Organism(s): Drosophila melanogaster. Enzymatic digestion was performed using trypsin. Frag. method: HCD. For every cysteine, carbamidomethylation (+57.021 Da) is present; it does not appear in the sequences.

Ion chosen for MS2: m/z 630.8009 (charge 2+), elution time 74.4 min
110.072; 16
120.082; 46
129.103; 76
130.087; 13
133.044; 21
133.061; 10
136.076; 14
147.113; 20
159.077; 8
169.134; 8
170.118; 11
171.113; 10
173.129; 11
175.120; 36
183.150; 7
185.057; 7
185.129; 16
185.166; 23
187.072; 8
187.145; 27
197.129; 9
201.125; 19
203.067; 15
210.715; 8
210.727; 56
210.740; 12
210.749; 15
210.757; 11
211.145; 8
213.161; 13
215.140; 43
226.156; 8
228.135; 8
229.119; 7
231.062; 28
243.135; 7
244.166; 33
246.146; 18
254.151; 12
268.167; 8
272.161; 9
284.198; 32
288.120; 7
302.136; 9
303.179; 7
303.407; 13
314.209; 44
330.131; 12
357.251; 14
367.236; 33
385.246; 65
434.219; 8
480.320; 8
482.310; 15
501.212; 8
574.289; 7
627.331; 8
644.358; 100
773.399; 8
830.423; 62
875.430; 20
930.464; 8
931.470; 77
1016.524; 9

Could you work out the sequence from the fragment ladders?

The precursor m/z of 630.8009 at charge 2+ translates to a neutral mass of 1259.587 Da.

Reading the y ions from the C-terminus, with water plus a proton (19.018) as the start:
y1 175.120: +156.102 = R
y2 303.179: +128.059 = Q
y3 434.219: +131.040 = M
y5 644.358: +210.139 = a gap (could be L/I + P, in either order)
y6 773.399: +129.041 = E
y7 830.423: +57.024 = G
y8 931.470: +101.047 = T
Spacing between the final y ion and MH+: 329.12 = a gap that this step does not resolve

For the b series, read from the N-terminus and start from a proton (1.007):
b2 231.062: +230.055 = possibly D + D
b3 330.131: +99.069 = V

What the steps support is [230.055 Da]VTGE[210.139 Da]MQR; they leave the rest open.

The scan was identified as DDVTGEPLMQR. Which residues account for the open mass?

DD weighs 230.054, for the gap of 230.055.
PL weighs 210.137, for the gap of 210.139.
Its calculated mass is 1259.582 Da, and the precursor gives 1259.587.

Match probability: 0.99
Assignments:
- 175.120: y1
- 303.179: y2
- 434.219: y3
- 644.358: y5
- 773.399: y6
- 830.423: y7
- 931.470: y8
- 231.062: b2
- 330.131: b3
- 627.331: y5-NH3
- 203.067: a2
- 302.136: a3
- 288.120: internal-TGE